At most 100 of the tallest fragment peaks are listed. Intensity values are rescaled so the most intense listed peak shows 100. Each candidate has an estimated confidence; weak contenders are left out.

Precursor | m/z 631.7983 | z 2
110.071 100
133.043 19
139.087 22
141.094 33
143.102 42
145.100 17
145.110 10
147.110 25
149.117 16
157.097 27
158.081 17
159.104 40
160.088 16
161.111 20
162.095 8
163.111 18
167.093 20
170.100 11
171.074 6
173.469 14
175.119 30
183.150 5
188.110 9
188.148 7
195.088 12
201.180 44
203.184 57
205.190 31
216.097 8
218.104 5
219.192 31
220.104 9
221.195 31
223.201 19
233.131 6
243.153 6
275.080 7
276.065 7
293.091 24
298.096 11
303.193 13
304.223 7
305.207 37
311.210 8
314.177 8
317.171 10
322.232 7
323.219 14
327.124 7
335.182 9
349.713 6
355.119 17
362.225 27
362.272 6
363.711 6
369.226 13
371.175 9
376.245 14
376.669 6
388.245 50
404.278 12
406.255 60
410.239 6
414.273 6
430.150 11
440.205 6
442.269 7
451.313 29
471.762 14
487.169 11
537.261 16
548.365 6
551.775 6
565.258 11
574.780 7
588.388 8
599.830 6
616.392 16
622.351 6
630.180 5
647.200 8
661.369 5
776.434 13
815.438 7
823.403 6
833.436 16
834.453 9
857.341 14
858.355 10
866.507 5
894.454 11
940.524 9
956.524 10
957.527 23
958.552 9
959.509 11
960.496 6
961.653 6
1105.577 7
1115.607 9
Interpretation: (itraq8)-TPLC(cam)GHC(cam)N
Confidence: 98%
Formula: C44[13C]7H83N16[15N]O16S2
Calculated mass: 1261.5850 Da
Mass error: -2.4 ppm
Bond coverage: 5 of 7
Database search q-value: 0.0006
Precursor neutral mass: 1261.582 Da
Cleavage: one end was not made by the enzyme
Interpreted peaks:
mz,ion
110.071,imm. H
133.043,imm. C(cam)
275.080,y2-H2O
276.065,y2-NH3
293.091,y2
406.255,b1
430.150,y3
487.169,y4
616.392,b3
630.180,y5-NH3
647.200,y5
776.434,b4
815.438,b5-H2O
833.436,b5
857.341,y7

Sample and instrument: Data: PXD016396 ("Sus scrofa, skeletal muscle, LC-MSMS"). The sample comes from Sus scrofa domesticus. Experimental condition: run type: fraction series; strain: Duroc x Landrace x Large White crossbred; material: longissimus dorsi skeletal muscle; multiplexed diets: control (1.31% lysine), lysine deficiency (0.83% lysine), lysine rescue, pooled reference; fraction: 14. Digest: trypsin. Spectra were recorded on Orbitrap Fusion using HCD fragmentation.